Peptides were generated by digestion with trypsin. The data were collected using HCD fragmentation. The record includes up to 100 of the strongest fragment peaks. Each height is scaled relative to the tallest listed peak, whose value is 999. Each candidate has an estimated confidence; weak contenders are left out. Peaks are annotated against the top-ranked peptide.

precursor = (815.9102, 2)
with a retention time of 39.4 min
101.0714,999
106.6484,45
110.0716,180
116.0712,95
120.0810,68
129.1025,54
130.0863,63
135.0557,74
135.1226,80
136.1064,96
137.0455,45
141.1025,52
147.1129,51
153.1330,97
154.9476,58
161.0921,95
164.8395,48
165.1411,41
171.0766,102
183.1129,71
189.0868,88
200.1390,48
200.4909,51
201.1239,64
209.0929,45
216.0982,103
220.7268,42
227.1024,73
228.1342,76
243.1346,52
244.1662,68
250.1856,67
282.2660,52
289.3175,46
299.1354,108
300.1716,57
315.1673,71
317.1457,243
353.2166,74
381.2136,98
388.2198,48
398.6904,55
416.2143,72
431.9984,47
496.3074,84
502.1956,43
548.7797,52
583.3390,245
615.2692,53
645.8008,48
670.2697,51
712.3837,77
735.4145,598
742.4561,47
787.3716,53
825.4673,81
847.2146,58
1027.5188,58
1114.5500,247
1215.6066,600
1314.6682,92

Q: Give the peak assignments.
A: imm Q at 101.07 | y1-H2O at 135.12 | y1-NH3 at 136.11 | y1 at 153.13 | a2 at 161.09 | b2-H2O at 171.08 | b2 at 189.09 | b3-H2O at 299.14 | internal SQV at 315.17 | b3 at 317.15 | a4 at 388.22 | b4 at 416.21 | y4 at 496.31 | y10-H2O++ at 548.78 | y5 at 583.34 | y6 at 712.38 | y7 at 825.47 | y9 at 1027.52 | y10 at 1114.55 | y11 at 1215.61 | y12 at 1314.67

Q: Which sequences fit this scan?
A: TSQVTSSDLESTLEK[Label:13C(6)], 0.99

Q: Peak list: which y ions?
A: y1, y4, y5, y6, y7, y9, y10, y11 and y12.

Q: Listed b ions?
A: b2, b3 and b4.

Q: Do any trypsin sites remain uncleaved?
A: No, none.